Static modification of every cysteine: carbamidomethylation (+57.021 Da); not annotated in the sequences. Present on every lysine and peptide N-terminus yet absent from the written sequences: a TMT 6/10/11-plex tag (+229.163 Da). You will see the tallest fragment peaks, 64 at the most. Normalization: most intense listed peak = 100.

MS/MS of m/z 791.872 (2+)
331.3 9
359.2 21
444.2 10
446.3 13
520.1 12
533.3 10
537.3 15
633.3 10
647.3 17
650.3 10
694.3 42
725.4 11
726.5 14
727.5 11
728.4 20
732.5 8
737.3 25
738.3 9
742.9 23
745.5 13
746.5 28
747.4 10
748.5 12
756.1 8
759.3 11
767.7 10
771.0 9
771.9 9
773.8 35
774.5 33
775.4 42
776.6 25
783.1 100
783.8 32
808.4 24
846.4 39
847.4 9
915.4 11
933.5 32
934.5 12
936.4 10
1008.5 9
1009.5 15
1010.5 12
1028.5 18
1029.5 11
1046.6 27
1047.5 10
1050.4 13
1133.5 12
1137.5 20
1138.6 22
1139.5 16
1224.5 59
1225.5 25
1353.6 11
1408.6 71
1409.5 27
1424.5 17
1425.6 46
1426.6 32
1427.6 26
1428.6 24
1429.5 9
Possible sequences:
  ESSNQASLSCDR [99%]
Backbone bonds with an ion: 10 of 11; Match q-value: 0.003; Protein match: Toll-like receptor 2 (TLR2, O60603); Protein positions: 21-32; Protein's organism: Homo sapiens; Neutral mass: 1581.729 Da
Assignments: 331.3 -> a1, 359.2 -> b1, 446.3 -> b2, 533.3 -> b3, 537.3 -> y4, 647.3 -> b4, 650.3 -> y5, 737.3 -> y6, 738.3 -> y6 13C, 775.4 -> b5, 783.1 -> parent-18^2+, 808.4 -> y7, 846.4 -> b6, 847.4 -> b6 13C, 915.4 -> b7-18, 933.5 -> b7, 934.5 -> b7 13C, 936.4 -> y8, 1028.5 -> b8-18, 1046.6 -> b8, 1047.5 -> b8 13C, 1050.4 -> y9, 1133.5 -> b9, 1137.5 -> y10, 1224.5 -> y11, 1225.5 -> y11 13C, 1408.6 -> b11, 1409.5 -> b11 13C

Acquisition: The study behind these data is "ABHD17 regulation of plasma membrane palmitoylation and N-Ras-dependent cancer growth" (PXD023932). The biological material was derived from Homo sapiens. Proteins were cut into peptides with trypsin. Tandem mass spectra were obtained by CID. MS2 resolution: low (0.5 m/z tolerance).